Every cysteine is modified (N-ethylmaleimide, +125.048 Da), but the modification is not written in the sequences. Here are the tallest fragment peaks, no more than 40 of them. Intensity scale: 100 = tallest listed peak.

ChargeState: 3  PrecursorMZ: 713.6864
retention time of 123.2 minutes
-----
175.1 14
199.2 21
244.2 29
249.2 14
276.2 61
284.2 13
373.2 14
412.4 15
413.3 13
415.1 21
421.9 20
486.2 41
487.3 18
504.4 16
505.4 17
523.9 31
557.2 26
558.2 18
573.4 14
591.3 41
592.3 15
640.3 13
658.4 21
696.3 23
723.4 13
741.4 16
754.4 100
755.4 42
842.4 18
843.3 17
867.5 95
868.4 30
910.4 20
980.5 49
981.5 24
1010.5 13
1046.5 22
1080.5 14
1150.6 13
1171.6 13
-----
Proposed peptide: CWAATTTEGLLIYSLDTR, probability 99%
Modifications: only the fixed ones
Intensity explained: 72%
Protein: Periodic tryptophan protein 2 homolog (PWP2, Q15269)
Position in protein: 716-733
Taxon: Homo sapiens
Observed mass: 2138.037 Da
Identified fragments:
* 754.4 = y6
* 867.5 = y7
* 276.2 = y2
* 980.5 = y8
* 755.4 = y6 isotope
* 591.3 = y5
* 486.2 = b3
* 523.9 = b9 2+
* 868.4 = y7 isotope
* 557.2 = b4
* 981.5 = y8 isotope
* 1046.5 = b9
* 415.1 = b2
* 658.4 = b5
* 842.4 = b7-H2O
* 504.4 = y4
* 741.4 = y13 2+ or b6-H2O
* 592.3 = y5 isotope
* 373.2 = y3-H2O
* 573.4 = y5-H2O
* 175.1 = y1
* 640.3 = b5-H2O or y11 2+
* 1150.6 = y10

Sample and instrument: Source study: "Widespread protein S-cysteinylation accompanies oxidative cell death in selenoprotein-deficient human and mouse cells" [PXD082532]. The study covers Homo sapiens and Mus musculus. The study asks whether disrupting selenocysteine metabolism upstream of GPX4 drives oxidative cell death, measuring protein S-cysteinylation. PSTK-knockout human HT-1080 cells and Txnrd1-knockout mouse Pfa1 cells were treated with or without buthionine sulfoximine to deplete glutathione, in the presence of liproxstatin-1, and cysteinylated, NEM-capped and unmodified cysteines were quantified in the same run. Recorded for this sample: extract: in-gel tryptic digest. Digestion of the proteins employed trypsin. Instrument used: Orbitrap Fusion Lumos. Fragmentation used: HCD. Fragment tolerance: 0.5 m/z.